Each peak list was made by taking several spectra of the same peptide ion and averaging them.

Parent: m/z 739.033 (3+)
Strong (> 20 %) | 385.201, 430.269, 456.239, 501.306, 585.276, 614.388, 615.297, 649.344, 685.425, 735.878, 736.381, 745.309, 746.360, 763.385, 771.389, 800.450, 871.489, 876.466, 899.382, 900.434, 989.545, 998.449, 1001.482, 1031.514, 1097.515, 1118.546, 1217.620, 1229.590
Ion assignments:
m/z 430.269: y4
m/z 501.306: y5 +A
m/z 614.388: y6 +L
m/z 685.425: y7 +A
m/z 800.450: y8 +D
m/z 871.489: y9 +A
m/z 1031.514: y10 +C[Carbamidomethyl]
m/z 1118.546: y11 +S
m/z 1217.620: y12 +V
m/z 735.878: y15++ +PGV
m/z 385.201: b4
m/z 456.239: b5 +A
m/z 585.276: b6 +E
m/z 745.309: b7 +C[Carbamidomethyl]
m/z 899.382: b9 +PG
m/z 998.449: b10 +V
m/z 1097.515: b11 +V
m/z 736.381: y15++ isotope
Plausible peptides:
1) AALEAEC[Carbamidomethyl]PGVVSC[Carbamidomethyl]ADALALAAR (confidence 0.99)
Modifications: carbamidomethylation on C7 and carbamidomethylation on C13
Molecular formula: C92H155N27O32S2
Calculated mass: 2214.0773 Da
Share of listed intensity explained: 65%
Residues whose order the peaks leave open: A1-E4, P8-G9, L19-R22

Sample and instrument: Organism(s): Zea mays. Fragment ions were generated by CID.